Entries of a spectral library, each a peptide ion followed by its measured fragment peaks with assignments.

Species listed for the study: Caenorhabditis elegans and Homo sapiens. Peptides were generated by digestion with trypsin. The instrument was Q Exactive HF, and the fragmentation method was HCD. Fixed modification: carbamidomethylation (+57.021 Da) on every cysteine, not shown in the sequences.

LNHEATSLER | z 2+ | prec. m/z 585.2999
84.045 11 immonium E-H2O
84.081 31
86.097 39 immonium L/I
87.056 6 immonium N
88.039 6
101.071 12
102.056 14 immonium E
110.072 100 immonium H
112.087 11 immonium R-NH3
120.081 6
128.070 8
128.082 7
129.102 46
130.086 20
131.082 13
136.076 11
143.118 6
147.113 52
158.092 10 y(1)-NH3
159.076 12
168.077 12
175.119 40 y(1)
187.107 7
201.123 6
204.134 7
212.139 6
215.103 10
218.149 5
225.099 20
228.134 7 b(2)
242.151 5
244.166 34
255.145 65
258.152 7
260.196 9
267.108 7
267.145 6
270.181 6
272.172 24
293.123 7
294.146 5
295.142 6
314.139 9
348.166 6 b(3)-NH3
351.202 6
354.177 78
365.192 7 b(3)
374.239 7
470.272 73
471.736 24 y(8) 2+
541.285 10
557.307 8
567.290 9
567.774 7
568.273 16
575.802 7
576.782 8 p-NH3 2+
605.321 7 y(5)
676.363 21 y(6)
723.342 5
724.346 5
805.411 20 y(7)
909.414 6
1031.553 8
Confidence: high

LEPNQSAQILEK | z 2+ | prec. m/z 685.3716
101.072 20 immonium Q
102.055 22 immonium E
110.072 30
120.081 32
129.066 18
129.102 38 y(1)-H2O
130.086 32 y(1)-NH3
133.061 41
136.075 18
147.113 63 y(1)
167.081 22
184.109 22
185.129 20
185.165 17
210.056 14
212.103 83
215.139 91 a(2)
226.082 16
226.119 21
227.066 15
231.096 32
240.098 17
241.082 23
243.134 34 b(2)
244.093 45
258.108 28
258.142 32 y(2)-H2O
259.092 86
272.124 16
276.156 41 y(2)
326.171 18
329.147 22
331.196 14
340.161 35 int. PNQ
354.168 21
356.155 16
358.136 13
372.176 24
389.239 43 y(3)
390.197 18
442.229 28
502.321 23 y(4)
519.238 12
555.302 15 y(10)-H2O 2+
555.790 25 y(10)-NH3 2+
564.307 100 y(10) 2+
570.251 14
626.289 16 int. PNQSAQ
630.381 13 y(5)
650.286 13
657.352 12
669.310 13
701.421 37 y(6)
737.314 43
739.374 22
788.451 62 y(7)
815.426 97
816.419 12
899.480 24 y(8)-NH3
900.376 54
916.525 34
999.445 25
1030.553 61 y(9)
1127.609 36 y(10)
Confidence: high

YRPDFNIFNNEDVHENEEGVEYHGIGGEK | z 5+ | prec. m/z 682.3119
244.092 6 int. NE
262.118 11 int. FN
303.145 13 b(2)-NH3
320.171 9 b(2)
326.167 10
341.217 4
349.185 12 y(7) 2+
390.199 13 y(4)
397.185 15 b(6) 2+
430.717 9 y(8) 2+
431.217 13
439.729 5
453.727 9 b(7) 2+
472.279 6
474.201 6 int. PDFN
482.240 5
486.234 6 y(9)-H2O 2+
495.241 5 y(9) 2+
503.283 5 y(5)
532.252 26 b(4)
533.248 10
560.305 31 y(6)
573.285 7 y(11) 2+
580.296 13
595.259 6
595.605 5
628.292 5 y(17) 3+
679.321 23 b(5)
691.330 6
697.365 21 y(7)
708.356 14
747.665 6 y(20) 3+
755.407 4
755.898 7
765.366 9 a(6)
780.004 11
785.675 10 y(21) 3+
793.363 100 b(6)
803.414 9
803.926 13
804.428 23
821.441 10
824.362 5
829.012 5
829.358 9
834.703 5 y(22) 3+
852.455 25
852.954 49
860.423 17 y(8)
878.453 25 a(7)
889.422 5 b(7)-NH3
892.394 16 y(16) 2+
906.448 33 b(7)
942.426 5
971.465 5 y(9)-H2O
989.468 17 y(9)
999.450 6 y(18) 2+
1008.418 11
1039.552 5
1065.487 7
1121.503 5
1145.561 11 y(11)
1267.494 5
1518.694 4
Confidence: high

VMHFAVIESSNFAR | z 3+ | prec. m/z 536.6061
120.081 100 immonium F
129.066 11
129.102 44
130.065 9
130.087 20
136.076 58
143.117 8
147.113 45
152.071 10
159.077 9
159.091 77
167.055 10
169.097 12
169.133 35
173.129 12
175.119 42 y(1)
183.113 9
183.149 25
185.165 10
193.097 12
197.129 10
199.181 28
201.123 21
204.135 11
210.060 11
211.144 15
215.138 15
217.136 14
219.149 11
227.176 9
233.149 15
242.150 9
244.166 9
246.155 10 y(2)
255.149 21
261.157 11
272.175 32
285.135 10
288.135 18
294.181 13
299.062 26
316.128 9
358.209 36
368.173 22 b(3)
393.225 13 y(3)
415.037 9
455.238 9 b(8)-H2O 2+
479.751 16
507.270 16 y(4)
515.236 11 b(4)
530.295 9
586.280 44 b(5)
594.303 21 y(5)
643.377 10
657.354 9 a(6)
669.330 10
671.450 9
681.333 44 y(6)
685.352 33 b(6)
792.362 13 y(7)-H2O
810.375 35 y(7)
827.402 10
839.540 12
958.433 9
Confidence: high

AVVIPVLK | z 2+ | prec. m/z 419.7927
60.045 1
70.066 14 immonium P
70.070 1
71.086 2
72.081 46 immonium V
74.061 2
75.056 2
84.045 2
84.081 8 immonium K-NH3
85.102 2
86.097 40 immonium L/I
100.076 2
101.071 1
102.055 2
110.072 4
112.112 1
120.081 9
129.103 11 y(1)-H2O
130.087 4 y(1)-NH3
136.076 4
141.103 1
143.118 100 a(2)
143.131 2
147.113 12 y(1)
149.023 4
159.076 1
169.133 9 int. PV-CO
171.113 37 b(2)
171.130 2
171.148 3 int. VV-CO
175.119 6
185.165 10 int. VI-CO
187.108 2
197.129 22 int. PV
199.071 1
199.145 4 int. VV
199.180 1
201.124 3
211.144 2 int. IP
213.160 6 int. VI
225.160 1
228.663 1 y(4) 2+
242.186 3 a(3)
244.166 3
246.128 1
260.197 21 y(2)
263.069 2
270.146 1
270.182 5 b(3)
302.715 2
310.212 17 int. VIP
328.224 2
359.265 3 y(3)
362.138 2
375.235 3
409.280 4 int. VVIP
423.294 1 int. IPVL
456.318 47 y(4)
499.340 2
569.403 8 y(5)
612.425 2
668.474 11 y(6)
725.508 3
824.567 1
Confidence: high

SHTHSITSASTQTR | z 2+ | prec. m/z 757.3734
110.071 43 immonium H
112.087 9 immonium R-NH3
116.082 11
129.103 24
130.086 7
136.076 12
147.113 30
148.457 8
175.119 48 y(1)
195.087 10
197.105 10 a(2)
208.072 12
210.057 19
225.098 100 b(2)
226.121 8
239.114 36 int. HT
242.149 13
261.158 9
264.110 11
284.171 13
292.130 15
308.136 23 b(3)-H2O
326.144 51 b(3)
401.214 9
488.311 11
515.331 31
545.340 23
585.799 14 y(11)-H2O 2+
592.301 13 y(5)
594.803 22 y(11) 2+
636.326 12 y(12)-H2O 2+
645.326 17 y(12) 2+
693.357 25
699.349 11
709.285 19
727.301 19
739.310 31
740.278 14
748.368 27 p-H2O 2+
750.381 15 y(7)
851.424 42 y(8)
964.508 23 y(9)
987.531 14
1033.531 11 y(10)-H2O
1051.538 72 y(10)
1188.607 69 y(11)
1289.652 24 y(12)
Confidence: high